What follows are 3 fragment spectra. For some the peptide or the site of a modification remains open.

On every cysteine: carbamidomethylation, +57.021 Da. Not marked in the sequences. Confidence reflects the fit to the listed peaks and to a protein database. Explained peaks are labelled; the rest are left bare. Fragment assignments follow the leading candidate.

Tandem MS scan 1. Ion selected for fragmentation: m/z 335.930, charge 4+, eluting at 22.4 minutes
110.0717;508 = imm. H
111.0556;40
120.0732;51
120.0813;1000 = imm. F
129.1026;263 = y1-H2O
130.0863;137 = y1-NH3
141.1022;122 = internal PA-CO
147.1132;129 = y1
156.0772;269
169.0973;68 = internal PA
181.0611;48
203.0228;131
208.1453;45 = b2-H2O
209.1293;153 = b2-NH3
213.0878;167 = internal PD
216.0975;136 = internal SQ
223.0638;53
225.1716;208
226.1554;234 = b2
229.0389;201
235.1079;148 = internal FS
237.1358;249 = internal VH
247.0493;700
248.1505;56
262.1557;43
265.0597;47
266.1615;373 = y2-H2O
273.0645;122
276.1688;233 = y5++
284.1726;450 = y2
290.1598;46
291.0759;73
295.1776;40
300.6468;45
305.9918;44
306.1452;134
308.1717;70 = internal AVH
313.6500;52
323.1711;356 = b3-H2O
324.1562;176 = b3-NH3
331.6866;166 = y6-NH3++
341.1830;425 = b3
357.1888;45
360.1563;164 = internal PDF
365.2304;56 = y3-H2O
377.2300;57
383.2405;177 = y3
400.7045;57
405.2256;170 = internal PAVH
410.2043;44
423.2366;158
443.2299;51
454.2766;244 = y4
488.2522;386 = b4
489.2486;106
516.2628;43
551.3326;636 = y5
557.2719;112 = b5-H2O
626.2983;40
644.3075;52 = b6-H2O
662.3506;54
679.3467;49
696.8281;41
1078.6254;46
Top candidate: KPDFSSQPAVHK
Conf.: firm
Modifications: none
Chemical formula: C60H93N17O18
Cleavages seen: 8 of 11
Stretches of unproven order: K1-P2, S5-Q7

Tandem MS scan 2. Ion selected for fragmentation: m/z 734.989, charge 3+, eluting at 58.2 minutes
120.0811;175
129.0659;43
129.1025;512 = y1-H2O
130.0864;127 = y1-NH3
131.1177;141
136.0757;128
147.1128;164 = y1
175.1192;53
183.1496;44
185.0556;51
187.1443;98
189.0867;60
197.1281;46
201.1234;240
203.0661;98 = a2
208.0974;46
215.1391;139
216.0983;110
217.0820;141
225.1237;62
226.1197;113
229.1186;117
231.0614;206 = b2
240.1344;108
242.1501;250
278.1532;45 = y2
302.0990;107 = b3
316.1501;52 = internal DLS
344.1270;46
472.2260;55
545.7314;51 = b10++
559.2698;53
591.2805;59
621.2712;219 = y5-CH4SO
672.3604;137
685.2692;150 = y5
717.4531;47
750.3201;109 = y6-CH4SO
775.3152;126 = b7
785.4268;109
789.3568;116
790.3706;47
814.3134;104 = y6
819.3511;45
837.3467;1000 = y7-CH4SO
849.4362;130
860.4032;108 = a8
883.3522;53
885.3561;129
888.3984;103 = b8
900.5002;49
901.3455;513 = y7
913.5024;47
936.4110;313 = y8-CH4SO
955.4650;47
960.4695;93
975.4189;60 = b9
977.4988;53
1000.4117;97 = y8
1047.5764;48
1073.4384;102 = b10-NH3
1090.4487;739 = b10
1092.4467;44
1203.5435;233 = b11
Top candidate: DDATEKDLSDLVSEM[Oxidation]EMMK
Conf.: tentative
Alternatives: DDATEKDLSDLVSEMEM[Oxidation]MK (tentative)

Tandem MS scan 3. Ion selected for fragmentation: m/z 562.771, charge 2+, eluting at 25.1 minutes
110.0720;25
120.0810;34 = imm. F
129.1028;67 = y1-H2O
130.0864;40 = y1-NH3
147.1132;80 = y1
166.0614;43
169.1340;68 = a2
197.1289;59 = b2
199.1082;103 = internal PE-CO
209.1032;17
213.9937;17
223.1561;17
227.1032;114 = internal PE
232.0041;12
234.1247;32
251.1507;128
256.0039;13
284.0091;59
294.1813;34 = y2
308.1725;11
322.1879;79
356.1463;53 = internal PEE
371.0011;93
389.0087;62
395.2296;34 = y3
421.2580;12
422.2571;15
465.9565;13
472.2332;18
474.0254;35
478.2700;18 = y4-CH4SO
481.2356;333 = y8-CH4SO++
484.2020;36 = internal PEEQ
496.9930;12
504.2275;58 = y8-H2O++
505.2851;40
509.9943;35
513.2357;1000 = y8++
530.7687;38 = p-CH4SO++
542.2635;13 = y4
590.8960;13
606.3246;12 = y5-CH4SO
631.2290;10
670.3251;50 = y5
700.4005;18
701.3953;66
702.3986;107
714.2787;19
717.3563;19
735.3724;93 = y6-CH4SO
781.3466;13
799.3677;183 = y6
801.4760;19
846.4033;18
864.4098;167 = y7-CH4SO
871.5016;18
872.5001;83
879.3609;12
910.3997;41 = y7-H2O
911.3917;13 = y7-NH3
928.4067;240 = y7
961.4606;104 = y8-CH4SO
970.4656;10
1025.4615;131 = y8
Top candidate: VPEEQM[Oxidation]TFK
Conf.: firm
Modifications: oxidation on M6
Chemical formula: C49H77N11O17S
Cleavages seen: 8 of 8
Stretches of unproven order: none

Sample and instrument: Sampled organism(s): Homo sapiens. Protein cleavage by trypsin. These are HCD spectra.